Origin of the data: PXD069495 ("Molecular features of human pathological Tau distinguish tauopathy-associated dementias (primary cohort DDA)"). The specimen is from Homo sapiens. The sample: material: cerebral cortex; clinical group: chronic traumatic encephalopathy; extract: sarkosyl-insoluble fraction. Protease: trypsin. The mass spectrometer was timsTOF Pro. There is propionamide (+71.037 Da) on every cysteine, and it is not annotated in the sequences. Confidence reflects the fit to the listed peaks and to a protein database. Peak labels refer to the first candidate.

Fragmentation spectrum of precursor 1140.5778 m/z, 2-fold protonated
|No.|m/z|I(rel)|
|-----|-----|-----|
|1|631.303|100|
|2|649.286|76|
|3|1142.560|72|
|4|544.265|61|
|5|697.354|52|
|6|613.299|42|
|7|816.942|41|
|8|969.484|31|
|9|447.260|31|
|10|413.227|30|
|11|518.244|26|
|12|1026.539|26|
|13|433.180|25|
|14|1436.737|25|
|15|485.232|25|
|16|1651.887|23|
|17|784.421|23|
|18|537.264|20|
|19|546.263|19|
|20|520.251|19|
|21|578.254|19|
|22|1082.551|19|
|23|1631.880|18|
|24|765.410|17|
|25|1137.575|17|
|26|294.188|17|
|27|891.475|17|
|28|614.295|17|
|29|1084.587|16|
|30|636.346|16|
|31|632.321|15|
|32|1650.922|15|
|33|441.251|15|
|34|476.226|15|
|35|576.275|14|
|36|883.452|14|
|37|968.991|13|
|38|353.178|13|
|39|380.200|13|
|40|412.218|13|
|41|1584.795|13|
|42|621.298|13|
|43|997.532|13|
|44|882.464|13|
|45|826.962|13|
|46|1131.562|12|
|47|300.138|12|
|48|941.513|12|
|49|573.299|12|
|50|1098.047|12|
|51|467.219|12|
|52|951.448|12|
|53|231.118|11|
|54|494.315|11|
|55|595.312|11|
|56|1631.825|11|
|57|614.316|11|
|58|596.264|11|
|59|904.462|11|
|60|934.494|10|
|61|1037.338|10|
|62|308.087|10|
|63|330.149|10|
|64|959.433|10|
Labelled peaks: y4 at 447.26, y6 at 697.35, y16 at 1631.88, y18²⁺ at 968.99, b2 at 231.12, b4 at 518.24, b5 at 649.29, b9 at 959.43, y20-NH3²⁺ at 1082.55, a5 at 621.30, prec-H2O²⁺ at 1131.56
First choice: VMICMPVGGPDLSLVSYTAQK (90%)
Mods: only the fixed ones | Calculated monoisotopic mass: 2279.1364 Da | Mass error: +2.0 ppm | Protein: Phosphatase and actin regulator 1 (PHACTR1, Q9C0D0) | Location: 245-265 | Measured neutral mass: 2279.141 Da | Residues the ladder does not order: V1-M2, P6-G9, P10-V15, S16-Y17, T18-K21